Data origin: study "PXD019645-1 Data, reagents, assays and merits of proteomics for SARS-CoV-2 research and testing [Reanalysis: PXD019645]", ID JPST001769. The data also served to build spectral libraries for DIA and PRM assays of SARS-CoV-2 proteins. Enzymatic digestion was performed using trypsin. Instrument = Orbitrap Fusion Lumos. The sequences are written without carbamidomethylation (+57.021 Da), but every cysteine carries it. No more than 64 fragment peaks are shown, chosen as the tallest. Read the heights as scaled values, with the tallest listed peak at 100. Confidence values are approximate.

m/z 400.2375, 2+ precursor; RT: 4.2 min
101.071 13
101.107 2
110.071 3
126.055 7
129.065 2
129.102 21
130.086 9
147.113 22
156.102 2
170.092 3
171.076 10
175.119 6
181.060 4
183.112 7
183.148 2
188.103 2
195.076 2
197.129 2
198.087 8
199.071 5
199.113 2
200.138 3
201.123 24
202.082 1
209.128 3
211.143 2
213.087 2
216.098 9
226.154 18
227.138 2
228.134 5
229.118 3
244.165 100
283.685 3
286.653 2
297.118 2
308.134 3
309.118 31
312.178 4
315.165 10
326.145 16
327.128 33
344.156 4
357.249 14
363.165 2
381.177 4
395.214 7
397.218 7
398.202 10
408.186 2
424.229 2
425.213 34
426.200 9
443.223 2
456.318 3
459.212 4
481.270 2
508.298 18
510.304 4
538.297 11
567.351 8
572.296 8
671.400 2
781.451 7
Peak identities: 147.113 -> y1, 244.165 -> y2, 357.249 -> y3, 456.318 -> y4, 216.098 -> b2, 344.156 -> b3, 443.223 -> b4, 129.102 -> y1-H2O, 130.086 -> y1-NH3, 226.154 -> y2-H2O, 227.138 -> y2-NH3, 567.351 -> y5-NH3, 198.087 -> b2-H2O, 199.071 -> b2-NH3, 326.145 -> b3-H2O, 327.128 -> b3-NH3, 425.213 -> b4-H2O, 426.200 -> b4-NH3, 538.297 -> b5-H2O, 101.071 -> a1, 188.103 -> a2, 183.148 -> internal-IP-CO, 200.138 -> internal-QV-CO, 211.143 -> internal-IP, 228.134 -> internal-QV, 315.165 -> internal-SQV, 101.107 -> immonium K
Candidate peptides: {"QSQVIPK": "99%"}
PTMs: none
Formula: C35H62N10O11
Precursor error: +0.6 ppm
Bond coverage: 5 of 6
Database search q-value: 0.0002
Precursor neutral mass: 798.460 Da